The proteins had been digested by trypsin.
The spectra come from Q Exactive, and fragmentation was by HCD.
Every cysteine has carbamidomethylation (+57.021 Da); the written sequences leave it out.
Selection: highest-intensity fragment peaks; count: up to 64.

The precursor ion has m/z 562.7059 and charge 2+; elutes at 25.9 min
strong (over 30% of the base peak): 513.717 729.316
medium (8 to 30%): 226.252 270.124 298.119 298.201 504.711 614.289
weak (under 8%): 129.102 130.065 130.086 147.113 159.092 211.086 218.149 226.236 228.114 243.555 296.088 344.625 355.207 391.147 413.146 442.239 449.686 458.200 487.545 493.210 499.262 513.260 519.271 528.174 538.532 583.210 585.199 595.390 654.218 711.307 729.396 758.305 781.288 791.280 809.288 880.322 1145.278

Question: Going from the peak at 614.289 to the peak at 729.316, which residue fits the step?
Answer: They sit 115.027 apart, and that matches aspartate (D) (residue mass 115.027).

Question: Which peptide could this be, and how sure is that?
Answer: (ac)-S(ph)WDDGSHAK
P(correct): 99%

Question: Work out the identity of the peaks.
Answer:
- 129.102: y(1)-H2O
- 130.086: y(1)-NH3
- 147.113: y(1)
- 159.092: W immonium
- 218.149: y(2)
- 298.119: b(2)-H3PO4
- 355.207: y(3)
- 413.146: b(3)-H3PO4
- 442.239: y(4)
- 449.686: y(8)-NH3++
- 458.200: y(8)++
- 499.262: y(5)
- 513.717: parent-H3PO4++
- 528.174: b(4)-H3PO4
- 585.199: b(5)-H3PO4
- 614.289: y(6)
- 711.307: y(7)-H2O
- 729.316: y(7)
- 809.288: b(7)-H3PO4
- 880.322: b(8)-H3PO4